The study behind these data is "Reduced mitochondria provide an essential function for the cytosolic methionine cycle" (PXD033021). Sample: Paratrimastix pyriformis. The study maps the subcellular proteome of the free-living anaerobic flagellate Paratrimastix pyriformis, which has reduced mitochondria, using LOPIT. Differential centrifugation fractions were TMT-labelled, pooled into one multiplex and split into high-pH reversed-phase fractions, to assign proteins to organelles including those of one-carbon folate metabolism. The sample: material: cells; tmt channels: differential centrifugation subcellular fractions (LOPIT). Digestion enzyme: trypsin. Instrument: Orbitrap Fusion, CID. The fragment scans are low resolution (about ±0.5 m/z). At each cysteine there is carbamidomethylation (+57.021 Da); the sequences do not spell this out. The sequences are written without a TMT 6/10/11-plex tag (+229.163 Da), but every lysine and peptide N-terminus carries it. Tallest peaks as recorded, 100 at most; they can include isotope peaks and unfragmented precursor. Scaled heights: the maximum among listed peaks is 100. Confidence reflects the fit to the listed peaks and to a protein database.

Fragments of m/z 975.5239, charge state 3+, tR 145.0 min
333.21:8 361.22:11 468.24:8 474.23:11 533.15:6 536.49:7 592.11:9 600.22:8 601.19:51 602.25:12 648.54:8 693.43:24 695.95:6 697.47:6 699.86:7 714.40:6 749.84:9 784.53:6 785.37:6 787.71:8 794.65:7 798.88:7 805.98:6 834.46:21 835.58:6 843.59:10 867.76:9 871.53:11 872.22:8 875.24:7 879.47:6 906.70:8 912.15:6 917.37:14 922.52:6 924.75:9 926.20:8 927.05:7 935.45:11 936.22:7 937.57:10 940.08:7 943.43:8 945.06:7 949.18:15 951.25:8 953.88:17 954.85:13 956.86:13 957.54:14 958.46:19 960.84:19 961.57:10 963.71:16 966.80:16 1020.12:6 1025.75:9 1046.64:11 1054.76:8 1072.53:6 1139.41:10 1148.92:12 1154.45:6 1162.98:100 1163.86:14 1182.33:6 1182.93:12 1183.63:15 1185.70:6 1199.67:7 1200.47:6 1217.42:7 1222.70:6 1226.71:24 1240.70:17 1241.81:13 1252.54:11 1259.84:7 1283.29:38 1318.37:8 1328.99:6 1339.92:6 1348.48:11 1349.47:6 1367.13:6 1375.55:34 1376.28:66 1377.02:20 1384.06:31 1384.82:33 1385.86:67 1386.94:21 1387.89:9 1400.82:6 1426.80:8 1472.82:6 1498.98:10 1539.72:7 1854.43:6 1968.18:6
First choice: MLSSGETFTGWLGEQIKPLTDR 99%
Modifications: only the fixed ones; Formula: C125[13C]8H212N30[15N]2O39S; Calculated mass: 2923.5519 Da; Bonds covered: 16 of 21; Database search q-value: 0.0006; Protein's organism: Paratrimastix pyriformis; Order not shown by the fragments: G5-E6, F8-T9, I16-K17, P18-T20
Fragment matches:
1162.98,b17^2
1385.86,y10
601.19,y5
1375.55,b21^2
693.43,y10^2
1386.94,y10 13C
834.46,b6
1240.70,b10
1183.63,b9
1241.81,b10 13C
602.25,y5 13C
1182.93,y19^2
474.23,b2
361.22,b1
871.53,y13^2
935.45,b7
1498.98,y11
1139.41,y18^2
749.84,y11^2
468.24,b7^2
1318.37,b20^2
1054.76,y7-17
648.54,b4
1426.80,b11
333.21,a1
536.49,y7^2
798.88,b13^2
1539.72,b12
1199.67,y8
835.58,b6 13C
1222.70,b10-18
1200.47,y8 13C